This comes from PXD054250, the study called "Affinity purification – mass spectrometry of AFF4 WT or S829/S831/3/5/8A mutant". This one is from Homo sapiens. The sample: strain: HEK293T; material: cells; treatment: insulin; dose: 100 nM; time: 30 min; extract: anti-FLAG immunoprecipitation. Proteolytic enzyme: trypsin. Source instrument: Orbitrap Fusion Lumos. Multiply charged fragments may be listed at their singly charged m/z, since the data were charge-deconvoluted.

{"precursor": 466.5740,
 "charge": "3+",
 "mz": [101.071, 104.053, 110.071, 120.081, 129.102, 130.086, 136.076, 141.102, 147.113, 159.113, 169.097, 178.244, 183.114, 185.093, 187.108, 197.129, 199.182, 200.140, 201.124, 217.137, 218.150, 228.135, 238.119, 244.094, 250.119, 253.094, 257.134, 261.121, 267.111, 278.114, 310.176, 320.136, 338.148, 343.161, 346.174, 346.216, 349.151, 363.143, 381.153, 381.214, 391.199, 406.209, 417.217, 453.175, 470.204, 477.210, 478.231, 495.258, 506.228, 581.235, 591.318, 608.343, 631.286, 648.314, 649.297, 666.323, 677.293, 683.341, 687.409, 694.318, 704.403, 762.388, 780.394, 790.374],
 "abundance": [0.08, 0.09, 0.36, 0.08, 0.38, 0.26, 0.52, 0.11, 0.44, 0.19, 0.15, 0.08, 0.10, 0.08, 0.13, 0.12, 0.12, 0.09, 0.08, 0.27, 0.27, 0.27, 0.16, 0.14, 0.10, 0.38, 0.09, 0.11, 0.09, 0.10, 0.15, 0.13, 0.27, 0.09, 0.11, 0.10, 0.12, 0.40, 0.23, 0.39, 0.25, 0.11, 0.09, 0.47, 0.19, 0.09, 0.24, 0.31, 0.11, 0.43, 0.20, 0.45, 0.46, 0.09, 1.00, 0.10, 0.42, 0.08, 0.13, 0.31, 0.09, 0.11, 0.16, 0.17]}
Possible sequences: none found